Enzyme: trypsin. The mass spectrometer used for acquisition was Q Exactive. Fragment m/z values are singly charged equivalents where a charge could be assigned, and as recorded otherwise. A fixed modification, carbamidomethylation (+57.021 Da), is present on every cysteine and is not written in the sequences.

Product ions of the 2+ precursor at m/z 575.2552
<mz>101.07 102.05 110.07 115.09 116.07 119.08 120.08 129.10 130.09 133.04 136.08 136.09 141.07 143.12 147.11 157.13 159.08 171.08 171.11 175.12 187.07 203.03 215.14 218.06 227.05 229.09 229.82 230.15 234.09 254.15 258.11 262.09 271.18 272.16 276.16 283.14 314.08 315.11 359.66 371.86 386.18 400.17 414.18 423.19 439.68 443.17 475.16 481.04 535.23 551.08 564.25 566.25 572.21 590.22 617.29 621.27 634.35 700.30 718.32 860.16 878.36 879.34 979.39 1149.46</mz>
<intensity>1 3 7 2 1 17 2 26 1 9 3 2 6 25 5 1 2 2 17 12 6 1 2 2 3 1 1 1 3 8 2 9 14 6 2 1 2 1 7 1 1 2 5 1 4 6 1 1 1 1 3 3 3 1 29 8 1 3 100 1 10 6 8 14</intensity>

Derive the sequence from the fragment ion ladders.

The precursor ion at m/z 575.2552 carries charge 2+, so its neutral mass is 1148.496 Da.

We read the y series from the C-terminus, starting from water plus a proton (19.018):
y1 147.11: +128.09 = K
y2 276.16: +129.05 = E
y4 564.25: +288.09 = possibly C(+57.02) + Q (order not shown)
y5 621.27: +57.02 = G
y6 718.32: +97.05 = P
y7 878.36: +160.04 = C(+57.02)
y8 979.39: +101.03 = T
End of the y ladder to MH+: 170.11 = possibly A + V, or G + L/I (order not shown)

In the b series, reading runs from the N-terminus and begins at a proton (1.007):
b2 171.11: +170.10 = possibly A + V, or G + L/I (order not shown)
b3 272.16: +101.05 = T

Combined: [170.10 Da]TCPG[288.09 Da]EK. These steps give only the mass of each gap.

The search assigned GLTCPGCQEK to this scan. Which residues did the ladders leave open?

The gap of 170.10 is GL, calculated 170.106.
The gap of 288.09 is C[+57.0215]Q, calculated 288.089.
Its calculated mass is 1148.495 Da, and the precursor gives 1148.496.

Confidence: firm, 99%
Assigned peaks: y1 = 147.11; y2 = 276.16; y4 = 564.25; y5 = 621.27; y6 = 718.32; y6++ = 359.66; y7 = 878.36; y7++ = 439.68; y8 = 979.39; b2 = 171.11; b3 = 272.16; y1-H2O = 129.10; y1-NH3 = 130.09; b3-H2O = 254.15; b4-H2O = 414.18; a2 = 143.12; parent-H2O++ = 566.25; internal LT = 215.14; internal GC = 218.06; internal TC-CO = 234.09; internal QE = 258.11; internal TC = 262.09; internal CPG = 315.11; internal PGCQ = 443.17; internal GCQE = 475.16; internal PGCQE = 572.21; immonium Q = 101.07; immonium E = 102.05; immonium C(cam) = 133.04